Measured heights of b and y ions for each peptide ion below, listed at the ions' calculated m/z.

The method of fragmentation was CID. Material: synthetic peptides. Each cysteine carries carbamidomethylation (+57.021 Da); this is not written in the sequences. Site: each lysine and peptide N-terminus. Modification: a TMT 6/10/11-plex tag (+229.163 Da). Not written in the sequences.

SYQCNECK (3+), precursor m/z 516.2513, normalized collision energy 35
<peaks>
268.657, 50 "y2(2+)"
333.178, 40 "y3(2+)"
376.276, 490 "y1"
390.200, 110 "y4(2+)"
470.215, 350 "y5(2+)"
480.266, 679 "b2"
534.244, 120 "y6(2+)"
536.306, 999 "y2"
608.324, 320 "b3"
615.776, 10 "y7(2+)"
665.349, 320 "y3"
768.355, 100 "b4"
779.392, 180 "y4"
882.398, 20 "b5"
939.423, 30 "y5"
</peaks>

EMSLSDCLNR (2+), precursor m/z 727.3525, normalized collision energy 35
<peaks>
359.213, 130 "b1"
402.246, 30 "y3"
490.253, 80 "b2"
562.277, 999 "y4"
577.285, 100 "b3"
677.304, 40 "y5"
690.369, 120 "b4"
764.336, 70 "y6"
777.401, 60 "b5"
877.420, 60 "y7"
892.428, 839 "b6"
964.452, 130 "y8"
1052.459, 60 "b7"
1095.492, 210 "y9"
1165.543, 90 "b8"
1279.586, 90 "b9"
</peaks>

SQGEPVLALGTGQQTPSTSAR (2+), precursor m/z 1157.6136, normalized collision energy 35
<peaks>
434.236, 20 "y4"
445.261, 120 "b2"
502.282, 140 "b3"
521.268, 10 "y5"
618.321, 300 "y6"
631.325, 889 "b4"
719.368, 110 "y7"
728.378, 120 "b5"
827.446, 400 "b6"
842.455, 10 "y17(2+)"
847.427, 80 "y8"
940.530, 460 "b7"
975.485, 50 "y9"
1011.567, 470 "b8"
1032.507, 210 "y10"
1124.651, 410 "b9"
1133.555, 110 "y11"
1181.673, 70 "b10"
1190.576, 609 "y12"
1282.720, 100 "b11"
1303.660, 450 "y13"
1339.742, 30 "b12"
1374.697, 549 "y14"
1467.800, 90 "b13"
1487.781, 400 "y15"
1586.850, 30 "y16"
1595.859, 110 "b14"
1683.902, 999 "y17"
1696.907, 160 "b15"
1812.945, 40 "y18"
1869.966, 120 "y19"
1880.992, 10 "b17"
1982.039, 10 "b18"
1998.025, 40 "y20"
</peaks>

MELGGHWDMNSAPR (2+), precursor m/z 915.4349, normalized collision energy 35
<peaks>
272.172, 20 "y2"
343.209, 40 "y3"
361.211, 110 "b1"
430.241, 50 "y4"
490.253, 350 "b2"
520.763, 20 "b7(2+)"
544.284, 30 "y5"
557.248, 20 "y9(2+)"
578.276, 110 "b8(2+)"
603.337, 160 "b3"
614.270, 20 "y11(2+)"
643.797, 20 "b9(2+)"
660.359, 110 "b4"
675.324, 999 "y6"
700.818, 110 "b10(2+)"
717.380, 170 "b5"
735.333, 170 "y13(2+)"
744.334, 50 "b11(2+)"
779.853, 50 "b12(2+)"
790.351, 140 "y7"
828.379, 20 "b13(2+)"
854.439, 190 "b6"
976.431, 200 "y8"
1040.519, 70 "b7"
1113.489, 120 "y9"
1155.545, 699 "b8"
1170.511, 150 "y10"
1227.532, 330 "y11"
1286.586, 40 "b9"
1340.616, 250 "y12"
1400.629, 60 "b10"
1469.659, 110 "y13"
1487.661, 20 "b11"
1558.698, 50 "b12"
1655.751, 30 "b13"
</peaks>

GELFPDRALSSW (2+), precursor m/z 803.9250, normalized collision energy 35
<peaks>
287.192, 40 "b1"
292.129, 40 "y2"
360.195, 20 "y6(2+)"
379.161, 10 "y3"
416.234, 290 "b2"
417.709, 40 "y7(2+)"
466.235, 20 "y8(2+)"
492.245, 50 "y4"
522.787, 170 "b7(2+)"
529.318, 320 "b3"
539.769, 40 "y9(2+)"
558.306, 60 "b8(2+)"
563.282, 170 "y5"
596.311, 30 "y10(2+)"
614.848, 90 "b9(2+)"
658.364, 220 "b10(2+)"
660.833, 70 "y11(2+)"
676.387, 559 "b4"
701.880, 999 "b11(2+)"
719.383, 859 "y6"
773.440, 260 "b5"
834.410, 30 "y7"
888.466, 689 "b6"
931.463, 390 "y8"
1044.568, 50 "b7"
1078.532, 190 "y9"
1115.605, 40 "b8"
1191.616, 200 "y10"
1228.689, 50 "b9"
1315.721, 40 "b10"
1320.658, 40 "y11"
1402.753, 30 "b11"
</peaks>

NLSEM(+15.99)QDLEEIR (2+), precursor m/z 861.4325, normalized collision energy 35
<peaks>
288.203, 143 "y2"
457.297, 143 "b2"
659.372, 999 "y5"
673.372, 143 "b4"
1063.493, 571 "b7"
1305.619, 143 "b9"
1434.662, 143 "b10"
</peaks>

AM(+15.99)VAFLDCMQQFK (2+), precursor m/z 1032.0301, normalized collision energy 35
<peaks>
301.207, 50 "b1"
376.276, 210 "y1"
448.243, 110 "b2"
523.344, 240 "y2"
535.770, 10 "y6(2+)"
547.311, 110 "b3"
593.283, 30 "y7(2+)"
618.348, 150 "b4"
651.403, 190 "y3"
723.360, 10 "y9(2+)"
758.878, 20 "y10(2+)"
765.417, 180 "b5"
779.461, 150 "y4"
808.412, 30 "y11(2+)"
878.501, 170 "b6"
881.930, 40 "y12(2+)"
910.502, 150 "y5"
993.528, 589 "b7"
1070.532, 999 "y6"
1153.558, 50 "b8"
1185.559, 500 "y7"
1284.599, 50 "b9"
1298.643, 370 "y8"
1412.657, 90 "b10"
1445.712, 350 "y9"
1516.749, 320 "y10"
1540.716, 70 "b11"
1615.817, 100 "y11"
1687.784, 130 "b12"
1762.853, 40 "y12"
</peaks>

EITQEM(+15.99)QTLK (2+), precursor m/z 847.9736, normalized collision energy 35
<peaks>
359.213, 500 "b1"
376.276, 749 "y1"
472.297, 500 "b2"
573.345, 250 "b3"
590.407, 250 "y3"
701.403, 749 "b4"
830.446, 999 "b5"
1223.650, 500 "y8"
1319.671, 250 "b9"
1336.734, 250 "y9"
</peaks>

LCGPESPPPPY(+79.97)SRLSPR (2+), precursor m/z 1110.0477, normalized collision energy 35
<peaks>
343.254, 80 "b1"
359.204, 130 "y3"
472.288, 90 "y4"
503.285, 170 "b2"
528.255, 30 "y8(2+)"
560.306, 190 "b3"
576.782, 30 "y9(2+)"
625.308, 40 "y10(2+)"
628.389, 30 "y5"
657.359, 130 "b4"
673.834, 70 "y11(2+)"
715.421, 60 "y6"
717.350, 60 "y12(2+)"
786.402, 809 "b5"
830.398, 110 "y14(2+)"
858.909, 80 "y15(2+)"
873.434, 999 "b6"
874.407, 370 "b13(2+)"
930.949, 160 "b14(2+)"
938.924, 160 "y16(2+)"
958.451, 40 "y7"
970.487, 160 "b7"
974.466, 100 "b15(2+)"
1022.992, 190 "b16(2+)"
1055.503, 939 "y8"
1067.539, 230 "b8"
1152.556, 190 "y9"
1164.592, 40 "b9"
1249.609, 519 "y10"
1261.645, 30 "b10"
1346.662, 989 "y11"
1433.694, 400 "y12"
1504.674, 40 "b11"
1562.736, 60 "y13"
1591.707, 20 "b12"
1659.789, 80 "y14"
1716.811, 90 "y15"
1747.808, 20 "b13"
1860.892, 110 "b14"
1876.841, 30 "y16"
1947.924, 60 "b15"
</peaks>

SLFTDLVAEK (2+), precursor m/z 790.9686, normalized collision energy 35
<peaks>
317.202, 260 "b1"
376.276, 619 "y1"
430.286, 380 "b2"
505.318, 430 "y2"
576.355, 999 "y3"
577.355, 599 "b3"
632.871, 20 "y9(2+)"
675.424, 450 "y4"
678.402, 260 "b4"
793.429, 270 "b5"
903.535, 280 "y6"
906.513, 529 "b6"
1004.583, 490 "y7"
1005.582, 789 "b7"
1076.619, 310 "b8"
1151.651, 380 "y8"
1205.661, 310 "b9"
1264.735, 160 "y9"
</peaks>

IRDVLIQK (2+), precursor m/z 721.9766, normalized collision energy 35
<peaks>
343.254, 31 "b1"
376.276, 152 "y1"
415.289, 3 "y5(2+)"
470.313, 8 "b6(2+)"
472.803, 14 "y6(2+)"
499.355, 76 "b2"
504.334, 132 "y2"
534.342, 34 "b7(2+)"
550.853, 28 "y7(2+)"
614.382, 225 "b3"
617.418, 73 "y3"
713.451, 999 "b4"
730.502, 56 "y4"
826.535, 56 "b5"
829.571, 281 "y5"
939.619, 98 "b6"
944.598, 166 "y6"
1067.677, 160 "b7"
1100.699, 25 "y7"
</peaks>